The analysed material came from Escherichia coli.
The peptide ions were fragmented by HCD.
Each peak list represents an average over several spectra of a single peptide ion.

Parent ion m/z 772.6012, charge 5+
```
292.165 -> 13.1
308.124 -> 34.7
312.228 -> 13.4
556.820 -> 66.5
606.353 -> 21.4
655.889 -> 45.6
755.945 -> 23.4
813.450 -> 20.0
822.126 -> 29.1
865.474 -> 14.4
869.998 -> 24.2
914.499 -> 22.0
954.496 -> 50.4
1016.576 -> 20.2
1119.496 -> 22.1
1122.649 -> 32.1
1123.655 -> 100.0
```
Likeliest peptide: LAGMTGTADTEAFEFSSIYKLDTVVVPTNRPMIRK
Conf.: 0.90
Elemental formula: C171H276N44O53S2 | Explained intensity: 48% | Cleavages seen: 8 of 34 | From protein: Protein translocase subunit SecA (secA, P10408) | Species: Escherichia coli | Residues the ladder does not order: L1-A12, F13-E14, F15-K20, T23-V24, P27-K35
Fragment assignments:
int(YK)	292.165
y9++	556.820
y10++	606.353
y11++	655.889
y13++	755.945
y14++	813.450
y21+++	822.126
y15++	869.998
b12	1119.496